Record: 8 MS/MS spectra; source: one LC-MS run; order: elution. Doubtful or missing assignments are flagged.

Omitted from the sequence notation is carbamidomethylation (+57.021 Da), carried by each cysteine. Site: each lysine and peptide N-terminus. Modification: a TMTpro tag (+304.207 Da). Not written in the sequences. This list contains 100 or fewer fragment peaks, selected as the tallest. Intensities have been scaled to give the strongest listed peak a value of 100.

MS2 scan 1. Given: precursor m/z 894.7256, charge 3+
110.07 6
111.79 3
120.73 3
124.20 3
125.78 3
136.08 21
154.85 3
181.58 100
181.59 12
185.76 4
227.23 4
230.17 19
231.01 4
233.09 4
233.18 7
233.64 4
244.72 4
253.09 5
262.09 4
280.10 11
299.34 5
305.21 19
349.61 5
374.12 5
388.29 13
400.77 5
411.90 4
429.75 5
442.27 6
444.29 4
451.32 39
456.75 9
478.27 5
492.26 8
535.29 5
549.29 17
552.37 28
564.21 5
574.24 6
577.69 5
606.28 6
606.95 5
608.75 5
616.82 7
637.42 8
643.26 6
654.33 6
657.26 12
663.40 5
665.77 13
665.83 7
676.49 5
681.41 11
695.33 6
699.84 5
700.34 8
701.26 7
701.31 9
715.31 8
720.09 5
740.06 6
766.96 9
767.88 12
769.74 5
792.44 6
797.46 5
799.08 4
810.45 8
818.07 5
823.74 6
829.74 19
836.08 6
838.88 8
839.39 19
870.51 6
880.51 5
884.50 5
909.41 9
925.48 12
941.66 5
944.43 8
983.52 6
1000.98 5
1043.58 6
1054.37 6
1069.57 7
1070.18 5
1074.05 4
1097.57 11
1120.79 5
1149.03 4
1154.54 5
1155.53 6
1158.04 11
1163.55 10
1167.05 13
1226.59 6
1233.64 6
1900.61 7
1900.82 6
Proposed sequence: RYSNSANYS[+79.9663]S[+79.9663]YDEETK - 25%; RYSNSANY[+79.9663]S[+79.9663]SYDEETK - 20%; RYSNSANY[+79.9663]SSY[+79.9663]DEETK - 15%; RYSNSANYS[+79.9663]SY[+79.9663]DEETK - 15%
Precursor neutral mass: 2681.155 Da
Ions assigned, assuming the first: 451.32 -> y1, 552.37 -> y2, 681.41 -> y3, 810.45 -> y4, 925.48 -> y5, 456.75 -> b5(2+), 983.52 -> b6, 492.26 -> b6(2+), 1097.57 -> b7, 549.29 -> b7(2+), 663.40 -> y3-H2O, 792.44 -> y4-H2O, 1069.57 -> a7, 374.12 -> internal DEE, 136.08 -> imm(Y), 305.21 -> cleaved tag

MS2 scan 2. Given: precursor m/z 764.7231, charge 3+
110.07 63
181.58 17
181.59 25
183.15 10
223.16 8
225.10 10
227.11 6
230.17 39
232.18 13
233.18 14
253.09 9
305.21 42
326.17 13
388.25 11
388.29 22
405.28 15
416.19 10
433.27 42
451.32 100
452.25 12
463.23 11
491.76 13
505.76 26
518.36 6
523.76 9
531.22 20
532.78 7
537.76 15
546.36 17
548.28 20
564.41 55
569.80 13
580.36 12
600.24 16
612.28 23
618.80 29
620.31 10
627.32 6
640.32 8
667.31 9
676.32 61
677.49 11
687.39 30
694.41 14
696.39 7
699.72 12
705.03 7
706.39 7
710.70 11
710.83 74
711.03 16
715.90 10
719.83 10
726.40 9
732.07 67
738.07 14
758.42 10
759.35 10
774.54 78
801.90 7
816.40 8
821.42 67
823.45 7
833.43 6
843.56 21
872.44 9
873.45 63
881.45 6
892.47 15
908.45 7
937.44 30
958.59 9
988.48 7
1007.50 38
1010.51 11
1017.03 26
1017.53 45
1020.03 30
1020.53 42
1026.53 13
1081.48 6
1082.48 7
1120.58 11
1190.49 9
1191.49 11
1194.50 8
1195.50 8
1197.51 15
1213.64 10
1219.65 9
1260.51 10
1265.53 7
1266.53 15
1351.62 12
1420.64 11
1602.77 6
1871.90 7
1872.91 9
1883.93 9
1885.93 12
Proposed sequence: QICDSRGDDS[+79.9663]PILK - 99%
Chemical formula: C81[13C]14H161N22[15N]4O34PS
Monoisotopic mass: 2291.1478 Da
Precursor neutral mass: 2291.147 Da
Ions assigned: 451.32 -> y1, 564.41 -> y2, 677.49 -> y3, 774.54 -> y4, 433.27 -> b1, 546.36 -> b2, 706.39 -> b3, 821.42 -> b4, 908.45 -> b5, 532.78 -> b6(2+), 618.80 -> b8(2+), 1351.62 -> b9, 676.32 -> b9(2+), 843.56 -> y5-H3PO4, 958.59 -> y6-H3PO4, 687.39 -> y10-H3PO4(2+), 667.31 -> b9-H2O(2+), 1420.64 -> b10-H3PO4, 710.83 -> b10-H3PO4(2+), 759.35 -> b11-H3PO4(2+), 872.44 -> b13-H3PO4(2+), 405.28 -> a1, 518.36 -> a2, 732.07 -> precursor-H3PO4(3+), 416.19 -> internal DSRG, 305.21 -> cleaved tag

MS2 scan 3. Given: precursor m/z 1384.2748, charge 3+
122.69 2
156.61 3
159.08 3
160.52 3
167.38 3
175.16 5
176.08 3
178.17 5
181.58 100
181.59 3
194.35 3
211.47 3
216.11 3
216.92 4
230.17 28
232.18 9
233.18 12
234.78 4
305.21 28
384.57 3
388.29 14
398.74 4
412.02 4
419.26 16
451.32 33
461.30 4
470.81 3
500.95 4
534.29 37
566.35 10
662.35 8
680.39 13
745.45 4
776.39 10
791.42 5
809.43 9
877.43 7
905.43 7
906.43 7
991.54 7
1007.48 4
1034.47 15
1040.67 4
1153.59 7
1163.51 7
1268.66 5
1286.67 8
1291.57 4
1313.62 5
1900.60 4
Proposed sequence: NDQNEEEQNDEPTNKNS[+79.9663]EEES[+79.9663]IENDK - 70%; NDQNEEEQNDEPT[+79.9663]NKNSEEES[+79.9663]IENDK - 25%
Precursor neutral mass: 4149.803 Da
Ions assigned, assuming the first: 451.32 -> y1, 566.35 -> y2, 680.39 -> y3, 809.43 -> y4, 419.26 -> b1, 534.29 -> b2, 662.35 -> b3, 776.39 -> b4, 905.43 -> b5, 1034.47 -> b6, 1163.51 -> b7, 1291.57 -> b8, 791.42 -> y4-H2O, 991.54 -> y6-H3PO4, 877.43 -> a5, 745.45 -> internal PTNK, 305.21 -> cleaved tag, 906.43 -> b5 M+1

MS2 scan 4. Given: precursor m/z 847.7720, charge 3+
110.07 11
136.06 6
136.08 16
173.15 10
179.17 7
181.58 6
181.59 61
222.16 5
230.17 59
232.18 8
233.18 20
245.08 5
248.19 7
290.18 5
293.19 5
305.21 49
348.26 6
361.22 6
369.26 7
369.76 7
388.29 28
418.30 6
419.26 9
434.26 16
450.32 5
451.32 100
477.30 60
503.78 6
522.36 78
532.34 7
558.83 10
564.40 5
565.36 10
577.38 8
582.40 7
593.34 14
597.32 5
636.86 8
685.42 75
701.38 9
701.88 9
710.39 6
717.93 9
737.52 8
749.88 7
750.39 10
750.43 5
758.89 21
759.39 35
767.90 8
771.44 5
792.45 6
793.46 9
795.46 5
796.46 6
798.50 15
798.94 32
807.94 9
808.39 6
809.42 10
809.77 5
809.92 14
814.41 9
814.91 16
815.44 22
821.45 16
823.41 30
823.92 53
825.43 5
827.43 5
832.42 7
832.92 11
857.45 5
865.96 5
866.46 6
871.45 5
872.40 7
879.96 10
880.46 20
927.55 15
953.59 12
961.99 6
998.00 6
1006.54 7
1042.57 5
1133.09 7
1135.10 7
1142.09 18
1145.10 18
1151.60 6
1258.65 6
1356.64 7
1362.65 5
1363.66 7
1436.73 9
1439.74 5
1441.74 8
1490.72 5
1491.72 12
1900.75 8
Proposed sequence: KTDYS[+79.9663]SEDEIYAK - 99%
Chemical formula: C91[13C]21H177N18[15N]6O39P
Monoisotopic mass: 2540.2869 Da
Precursor neutral mass: 2540.294 Da
Ions assigned: 451.32 -> y1, 522.36 -> y2, 685.42 -> y3, 798.50 -> y4, 927.55 -> y5, 1042.57 -> y6, 1258.65 -> y8, 737.52 -> b1, 369.26 -> b1(2+), 953.59 -> b3, 477.30 -> b3(2+), 558.83 -> b4(2+), 872.40 -> b9(2+), 1490.72 -> y10-H3PO4, 593.34 -> b5-H3PO4(2+), 636.86 -> b6-H3PO4(2+), 701.38 -> b7-H3PO4(2+), 758.89 -> b8-H3PO4(2+), 823.41 -> b9-H3PO4(2+), 879.96 -> b10-H3PO4(2+), 136.08 -> imm(Y), 305.21 -> cleaved tag, 701.88 -> b7-H3PO4(2+) M+1, 759.39 -> b8-H3PO4(2+) M+1, 823.92 -> b9-H3PO4(2+) M+1, 880.46 -> b10-H3PO4(2+) M+1

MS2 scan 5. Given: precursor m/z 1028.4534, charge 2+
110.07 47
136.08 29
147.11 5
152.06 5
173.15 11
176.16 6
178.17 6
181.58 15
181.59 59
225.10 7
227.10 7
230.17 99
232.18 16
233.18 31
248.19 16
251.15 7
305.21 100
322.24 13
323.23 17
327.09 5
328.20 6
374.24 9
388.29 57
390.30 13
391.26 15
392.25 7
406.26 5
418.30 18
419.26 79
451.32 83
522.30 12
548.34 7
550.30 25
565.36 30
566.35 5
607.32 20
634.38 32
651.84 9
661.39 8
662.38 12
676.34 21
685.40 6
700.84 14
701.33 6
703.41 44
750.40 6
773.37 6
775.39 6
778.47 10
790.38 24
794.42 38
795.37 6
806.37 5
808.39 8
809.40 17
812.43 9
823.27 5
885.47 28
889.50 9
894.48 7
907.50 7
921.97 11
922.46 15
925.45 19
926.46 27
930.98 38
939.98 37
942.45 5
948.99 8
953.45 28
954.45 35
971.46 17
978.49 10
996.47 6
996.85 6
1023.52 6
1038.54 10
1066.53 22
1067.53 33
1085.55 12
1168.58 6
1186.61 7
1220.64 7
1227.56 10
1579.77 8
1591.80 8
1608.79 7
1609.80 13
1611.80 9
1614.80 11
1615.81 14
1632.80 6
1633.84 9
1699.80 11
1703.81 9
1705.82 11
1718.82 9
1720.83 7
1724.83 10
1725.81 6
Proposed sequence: NMGS[+79.9663]NYICS[+79.9663]NK - 99%
Chemical formula: C67[13C]14H134N18[15N]4O31P2S2
Monoisotopic mass: 2054.8853 Da
Precursor neutral mass: 2054.892 Da
Ions assigned: 451.32 -> y1, 565.36 -> y2, 419.26 -> b1, 550.30 -> b2, 607.32 -> b3, 548.34 -> y2-NH3, 634.38 -> y3-H3PO4, 794.42 -> y4-H3PO4, 907.50 -> y5-H3PO4, 676.34 -> b4-H3PO4, 790.38 -> b5-H3PO4, 953.45 -> b6-H3PO4, 1066.53 -> b7-H3PO4, 391.26 -> a1, 522.30 -> a2, 136.08 -> imm(Y), 305.21 -> cleaved tag

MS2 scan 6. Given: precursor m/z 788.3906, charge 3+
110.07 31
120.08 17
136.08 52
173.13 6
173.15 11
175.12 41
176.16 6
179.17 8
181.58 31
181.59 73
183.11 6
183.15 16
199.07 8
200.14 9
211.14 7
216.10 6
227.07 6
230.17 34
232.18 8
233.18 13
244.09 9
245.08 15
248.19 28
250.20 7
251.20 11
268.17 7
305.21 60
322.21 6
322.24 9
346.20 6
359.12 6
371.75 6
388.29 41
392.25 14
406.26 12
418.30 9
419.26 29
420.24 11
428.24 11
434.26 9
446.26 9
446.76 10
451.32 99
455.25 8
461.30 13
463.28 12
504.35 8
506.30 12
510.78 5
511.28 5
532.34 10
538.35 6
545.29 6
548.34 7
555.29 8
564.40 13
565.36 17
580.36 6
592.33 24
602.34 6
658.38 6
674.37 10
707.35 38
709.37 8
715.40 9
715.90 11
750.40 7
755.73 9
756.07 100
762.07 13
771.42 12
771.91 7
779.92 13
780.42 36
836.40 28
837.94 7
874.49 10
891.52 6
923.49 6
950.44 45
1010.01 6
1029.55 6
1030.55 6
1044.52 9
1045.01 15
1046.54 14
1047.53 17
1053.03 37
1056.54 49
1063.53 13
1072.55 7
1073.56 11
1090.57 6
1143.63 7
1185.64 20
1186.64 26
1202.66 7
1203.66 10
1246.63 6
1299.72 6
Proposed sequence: SAEDENILS[+79.9663]ESIFVNRR - 99%
Chemical formula: C91[13C]7H161N26[15N]2O37P
Monoisotopic mass: 2362.1491 Da
Precursor neutral mass: 2362.150 Da
Ions assigned: 175.12 -> y1, 346.20 -> y5(2+), 891.52 -> y7, 446.26 -> y7(2+), 510.78 -> y8(2+), 392.25 -> b1, 463.28 -> b2, 592.33 -> b3, 707.35 -> b4, 836.40 -> b5, 950.44 -> b6, 1063.53 -> b7, 428.24 -> y3-NH3, 674.37 -> y5-NH3, 874.49 -> y7-NH3, 545.29 -> y9-H3PO4(2+), 1202.66 -> y10-H3PO4, 658.38 -> y11-H3PO4(2+), 715.40 -> y12-H3PO4(2+), 779.92 -> y13-H3PO4(2+), 755.73 -> precursor-H3PO4(3+), 359.12 -> internal DEN, 120.08 -> imm(F), 305.21 -> cleaved tag, 446.76 -> y7(2+) M+1, 511.28 -> y8(2+) M+1, 715.90 -> y12-H3PO4(2+) M+1, 1203.66 -> y10-H3PO4 M+1

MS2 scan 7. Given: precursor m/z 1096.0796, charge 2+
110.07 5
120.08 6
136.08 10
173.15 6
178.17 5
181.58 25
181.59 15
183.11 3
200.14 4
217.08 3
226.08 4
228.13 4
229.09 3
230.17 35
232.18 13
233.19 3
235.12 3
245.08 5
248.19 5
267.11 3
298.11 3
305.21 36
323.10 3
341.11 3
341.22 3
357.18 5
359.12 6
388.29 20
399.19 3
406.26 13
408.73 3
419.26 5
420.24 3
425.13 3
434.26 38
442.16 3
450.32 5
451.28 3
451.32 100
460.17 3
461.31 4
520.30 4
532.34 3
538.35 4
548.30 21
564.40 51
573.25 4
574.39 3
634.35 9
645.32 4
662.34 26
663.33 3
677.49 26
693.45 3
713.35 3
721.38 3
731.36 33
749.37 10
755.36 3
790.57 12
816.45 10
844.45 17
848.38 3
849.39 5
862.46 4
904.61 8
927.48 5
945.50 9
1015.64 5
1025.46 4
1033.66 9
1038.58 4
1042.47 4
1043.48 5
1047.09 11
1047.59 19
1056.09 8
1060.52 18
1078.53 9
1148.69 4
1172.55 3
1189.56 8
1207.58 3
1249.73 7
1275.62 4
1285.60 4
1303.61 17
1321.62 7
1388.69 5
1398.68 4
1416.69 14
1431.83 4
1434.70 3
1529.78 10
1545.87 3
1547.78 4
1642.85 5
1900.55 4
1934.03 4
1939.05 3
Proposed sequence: ENNSLT[+79.9663]DENLLLK - 75%; ENNS[+79.9663]LTDENLLLK - 25%
Precursor neutral mass: 2190.145 Da
Ions assigned, assuming the first: 451.32 -> y1, 564.40 -> y2, 677.49 -> y3, 790.57 -> y4, 904.61 -> y5, 1033.66 -> y6, 1148.69 -> y7, 434.26 -> b1, 548.30 -> b2, 662.34 -> b3, 749.37 -> b4, 862.46 -> b5, 1043.48 -> b6, 1015.64 -> y6-H2O, 1431.83 -> y10-H3PO4, 1545.87 -> y11-H3PO4, 645.32 -> b3-NH3, 731.36 -> b4-H2O, 844.45 -> b5-H2O, 945.50 -> b6-H3PO4, 1025.46 -> b6-H2O, 1060.52 -> b7-H3PO4, 1189.56 -> b8-H3PO4, 1303.61 -> b9-H3PO4, 1416.69 -> b10-H3PO4, 1529.78 -> b11-H3PO4, 1642.85 -> b12-H3PO4, 406.26 -> a1, 520.30 -> a2, 634.35 -> a3, 721.38 -> a4, 1047.09 -> precursor-H3PO4(2+), 200.14 -> internal NL-CO, 217.08 -> internal DE-CO, 228.13 -> internal NL, 229.09 -> internal NN, 245.08 -> internal DE, 341.11 -> internal DEN-H2O, 341.22 -> internal NLL, 357.18 -> internal ENL, 359.12 -> internal DEN, 305.21 -> cleaved tag, 1047.59 -> precursor-H3PO4(2+) M+1

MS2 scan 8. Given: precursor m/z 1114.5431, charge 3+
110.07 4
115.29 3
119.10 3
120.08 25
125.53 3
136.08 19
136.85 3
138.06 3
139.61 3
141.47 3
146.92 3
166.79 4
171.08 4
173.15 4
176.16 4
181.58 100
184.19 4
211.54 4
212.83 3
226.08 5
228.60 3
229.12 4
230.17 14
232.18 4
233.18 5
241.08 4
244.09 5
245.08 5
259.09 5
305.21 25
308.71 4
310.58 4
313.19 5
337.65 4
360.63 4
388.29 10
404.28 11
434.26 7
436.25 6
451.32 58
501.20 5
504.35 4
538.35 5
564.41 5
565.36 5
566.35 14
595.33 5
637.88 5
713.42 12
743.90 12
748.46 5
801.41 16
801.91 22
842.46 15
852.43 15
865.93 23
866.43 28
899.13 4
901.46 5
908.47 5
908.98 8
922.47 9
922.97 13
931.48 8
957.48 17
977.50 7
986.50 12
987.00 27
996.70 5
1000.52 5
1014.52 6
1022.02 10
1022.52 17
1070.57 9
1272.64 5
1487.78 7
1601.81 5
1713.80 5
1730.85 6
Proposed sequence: VSRELGENLS[+79.9663]DDELQAMIDEFDK - 99%
Chemical formula: C127[13C]14H228N31[15N]4O53PS
Monoisotopic mass: 3340.6031 Da
Precursor neutral mass: 3340.607 Da
Ions assigned: 451.32 -> y1, 566.35 -> y2, 713.42 -> y3, 842.46 -> y4, 957.48 -> y5, 1070.57 -> y6, 1272.64 -> y8, 404.28 -> b1, 595.33 -> b8(2+), 743.90 -> b11-H3PO4(2+), 1601.81 -> b12-H3PO4, 801.41 -> b12-H3PO4(2+), 1730.85 -> b13-H3PO4, 865.93 -> b13-H3PO4(2+), 922.47 -> b14-H3PO4(2+), 986.50 -> b15-H3PO4(2+), 1022.02 -> b16-H3PO4(2+), 313.19 -> internal LQA, 120.08 -> imm(F), 305.21 -> cleaved tag, 801.91 -> b12-H3PO4(2+) M+1, 866.43 -> b13-H3PO4(2+) M+1, 922.97 -> b14-H3PO4(2+) M+1, 987.00 -> b15-H3PO4(2+) M+1, 1022.52 -> b16-H3PO4(2+) M+1

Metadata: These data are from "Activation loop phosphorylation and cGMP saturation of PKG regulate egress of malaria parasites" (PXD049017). This sample is of Plasmodium falciparum 3D7 origin. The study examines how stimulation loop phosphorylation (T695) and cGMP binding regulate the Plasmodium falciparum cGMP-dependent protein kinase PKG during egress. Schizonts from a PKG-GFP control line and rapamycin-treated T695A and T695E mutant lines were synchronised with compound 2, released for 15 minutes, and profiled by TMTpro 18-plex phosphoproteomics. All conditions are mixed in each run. Sample conditions: strain: 3D7; material: schizonts; treatment: compound 2 for 2 h then washout for 15 min; extract: phosphopeptides (SMOAC TiO2 and Fe-NTA), high pH reversed-phase fraction; tmt mix: PKG-GFP control, pkg T695A and pkg T695E lines (rapamycin treated), 3 biological x 2 technical replicates; fraction: 4. Proteolysis was carried out with trypsin. The peptide ions were fragmented by HCD; the mass spectrometer was Orbitrap Eclipse.